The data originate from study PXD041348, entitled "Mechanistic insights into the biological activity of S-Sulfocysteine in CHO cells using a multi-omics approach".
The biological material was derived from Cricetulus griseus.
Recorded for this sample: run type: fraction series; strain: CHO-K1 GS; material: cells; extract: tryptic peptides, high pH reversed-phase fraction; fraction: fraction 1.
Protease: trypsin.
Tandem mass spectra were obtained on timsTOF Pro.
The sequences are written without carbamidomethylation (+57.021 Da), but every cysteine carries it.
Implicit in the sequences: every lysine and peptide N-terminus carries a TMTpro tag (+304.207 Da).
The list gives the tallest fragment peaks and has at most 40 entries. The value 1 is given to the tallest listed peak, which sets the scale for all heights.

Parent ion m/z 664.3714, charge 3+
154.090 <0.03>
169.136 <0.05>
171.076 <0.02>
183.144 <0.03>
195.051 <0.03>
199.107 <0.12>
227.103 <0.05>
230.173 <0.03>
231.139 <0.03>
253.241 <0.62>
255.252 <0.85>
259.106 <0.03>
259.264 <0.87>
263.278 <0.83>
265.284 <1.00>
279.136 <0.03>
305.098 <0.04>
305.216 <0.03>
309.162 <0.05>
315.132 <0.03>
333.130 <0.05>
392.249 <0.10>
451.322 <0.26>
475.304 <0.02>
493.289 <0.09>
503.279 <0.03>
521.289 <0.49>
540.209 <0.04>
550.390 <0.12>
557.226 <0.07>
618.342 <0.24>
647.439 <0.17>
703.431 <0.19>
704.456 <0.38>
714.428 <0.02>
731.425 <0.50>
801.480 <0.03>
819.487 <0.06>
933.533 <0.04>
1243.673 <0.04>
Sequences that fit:
1) SEPIPETNDGPVK (99%)
Formula: C75[13C]14H145N17[15N]4O29 | Calculated monoisotopic mass: 1990.0868 Da | Precursor mass error: +2.8 ppm | Intensity explained: 36% | Bond coverage: 10 of 12 | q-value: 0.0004 | Residues the ladder does not order: P5-T7
Ions assigned:
  451.322 y1
  550.390 y2
  647.439 y3
  704.456 y4
  819.487 y5
  933.533 y6
  392.249 b1
  521.289 b2
  618.342 b3
  731.425 b4
  801.480 y5-H2O
  1243.673 y9-NH3
  503.279 b2-H2O
  493.289 a2
  703.431 a4
  305.216 tag ion